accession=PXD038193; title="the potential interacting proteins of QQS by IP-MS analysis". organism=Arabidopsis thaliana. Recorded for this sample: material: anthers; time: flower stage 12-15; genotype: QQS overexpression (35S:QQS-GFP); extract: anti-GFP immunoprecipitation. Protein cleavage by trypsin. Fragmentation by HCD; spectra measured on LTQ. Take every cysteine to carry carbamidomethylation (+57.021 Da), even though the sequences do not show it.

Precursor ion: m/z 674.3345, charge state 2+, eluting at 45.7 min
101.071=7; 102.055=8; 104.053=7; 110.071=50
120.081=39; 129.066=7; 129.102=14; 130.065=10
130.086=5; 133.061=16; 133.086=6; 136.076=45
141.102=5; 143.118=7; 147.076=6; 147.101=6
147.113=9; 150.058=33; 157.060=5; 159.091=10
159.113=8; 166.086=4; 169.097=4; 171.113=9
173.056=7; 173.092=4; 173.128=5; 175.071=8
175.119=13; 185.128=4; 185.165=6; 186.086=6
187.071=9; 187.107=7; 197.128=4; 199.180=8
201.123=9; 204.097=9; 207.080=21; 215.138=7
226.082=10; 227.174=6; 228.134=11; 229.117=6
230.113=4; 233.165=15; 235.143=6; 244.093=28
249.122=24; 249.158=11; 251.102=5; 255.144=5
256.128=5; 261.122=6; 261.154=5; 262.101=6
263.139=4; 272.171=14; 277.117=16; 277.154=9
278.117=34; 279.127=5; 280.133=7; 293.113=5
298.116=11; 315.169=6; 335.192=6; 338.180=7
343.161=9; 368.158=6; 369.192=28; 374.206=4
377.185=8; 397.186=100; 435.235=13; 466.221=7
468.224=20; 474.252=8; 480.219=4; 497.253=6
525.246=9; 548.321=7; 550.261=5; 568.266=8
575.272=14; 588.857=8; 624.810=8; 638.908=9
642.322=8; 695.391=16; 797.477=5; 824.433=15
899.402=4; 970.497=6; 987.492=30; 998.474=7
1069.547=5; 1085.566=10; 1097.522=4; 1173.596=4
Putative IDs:
#1 SSSVYEFLYPR (0.99)
Mass error: +2.8 ppm
Matched intensity: 25%
Cleavages seen: 9 of 10
Observed mass: 1346.654 Da
Order not shown by the fragments: none
Assignments:
102.055 immonium E
120.081 immonium F
136.076 immonium Y
147.076 a2
157.060 b2-H2O
175.071 b2
175.119 y1
244.093 b3-H2O
255.144 y2-NH3
262.101 b3
272.171 y2
343.161 b4-H2O
374.206 int(LYP)
435.235 y3
548.321 y4
695.391 y5
824.433 y6
987.492 y7
1069.547 y8-NH3
1173.596 y9